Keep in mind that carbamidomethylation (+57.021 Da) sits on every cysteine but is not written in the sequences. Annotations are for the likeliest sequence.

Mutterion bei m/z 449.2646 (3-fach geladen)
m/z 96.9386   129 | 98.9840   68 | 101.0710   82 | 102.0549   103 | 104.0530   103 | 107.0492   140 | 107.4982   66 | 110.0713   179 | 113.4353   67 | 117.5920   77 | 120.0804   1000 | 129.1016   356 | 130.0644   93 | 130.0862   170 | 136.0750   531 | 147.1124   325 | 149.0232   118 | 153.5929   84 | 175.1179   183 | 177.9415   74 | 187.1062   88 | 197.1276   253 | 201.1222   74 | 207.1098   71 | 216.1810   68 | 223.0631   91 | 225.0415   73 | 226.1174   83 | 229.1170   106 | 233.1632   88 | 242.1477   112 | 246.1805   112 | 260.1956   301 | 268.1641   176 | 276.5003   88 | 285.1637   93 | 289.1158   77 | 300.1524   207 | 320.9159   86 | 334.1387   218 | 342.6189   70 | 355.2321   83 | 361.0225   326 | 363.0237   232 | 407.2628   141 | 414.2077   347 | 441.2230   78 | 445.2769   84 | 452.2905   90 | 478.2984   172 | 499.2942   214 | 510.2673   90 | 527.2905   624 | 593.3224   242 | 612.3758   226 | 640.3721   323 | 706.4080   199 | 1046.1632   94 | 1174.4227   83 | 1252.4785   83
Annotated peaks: 101.0710 [a1], 102.0549 [E immonium], 120.0804 [F immonium], 129.1016 [y1-H2O], 130.0862 [y1-NH3], 147.1124 [y1], 201.1222 [internal LD-CO], 229.1170 [internal LD], 260.1956 [y2], 285.1637 [b2], 300.1524 [internal LDA], 334.1387 [internal DAF], 407.2628 [y3], 414.2077 [b3], 478.2984 [y4], 499.2942 [a4], 510.2673 [b4-NH3], 527.2905 [b4], 593.3224 [y5], 612.3758 [a5], 640.3721 [b5], 706.4080 [y6]
Best hit: QRELILDAFLK 99%
Modified residues: none | Elemental formula: C62H104N16O17 | Cleavages seen: 9 of 10 | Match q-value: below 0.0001 | Source protein: Ferric uptake regulation protein (fur, A0A0K2G8T7) | Position in protein: 25-35 | Species: Nitrospira moscoviensis | Residues the ladder does not order: Q1-R2

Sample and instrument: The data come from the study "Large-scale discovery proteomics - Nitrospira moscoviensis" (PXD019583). The sample derives from Nitrospira moscoviensis. Conditions of this sample: run type: fraction series; strain: M-1; genome: NZ_CP011801.1; material: cells; medium: NOB mineral salts medium with nitrite; setting: membrane bioreactor, steady state; extract: soluble protein fraction, high pH reversed-phase fractionated; fraction: high pH fraction 6. Peptides were produced with trypsin as the protease. Recorded on Q Exactive.